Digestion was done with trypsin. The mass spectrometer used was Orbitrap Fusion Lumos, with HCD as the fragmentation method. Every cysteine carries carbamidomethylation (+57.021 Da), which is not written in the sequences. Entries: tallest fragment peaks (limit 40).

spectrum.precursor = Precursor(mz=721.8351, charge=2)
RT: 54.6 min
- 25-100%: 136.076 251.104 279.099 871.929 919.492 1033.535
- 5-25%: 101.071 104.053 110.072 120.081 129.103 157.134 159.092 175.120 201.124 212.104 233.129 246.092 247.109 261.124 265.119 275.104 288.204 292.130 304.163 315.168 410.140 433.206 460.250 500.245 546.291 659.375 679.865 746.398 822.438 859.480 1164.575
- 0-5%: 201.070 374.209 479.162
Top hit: DYMNPYILEER [confident]
Modified residues: none
Precursor error: +0.6 ppm
Intensity explained: 71%
Cleavages seen: 9 of 10
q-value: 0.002
Precursor neutral mass: 1441.656 Da
Specificity: one end was not made by the enzyme
Order not shown by the fragments: D1-Y2
Marked peaks:
175.120 → y1
304.163 → y2
433.206 → y3
546.291 → y4
659.375 → y5
822.438 → y6
919.492 → y7
460.250 → y7++
1033.535 → y8
1164.575 → y9
279.099 → b2
410.140 → b3
251.104 → a2
212.104 → internal NP
233.129 → internal PY-CO
246.092 → internal MN
261.124 → internal PY
374.209 → internal PYI
104.053 → Imm-M
136.076 → Imm-Y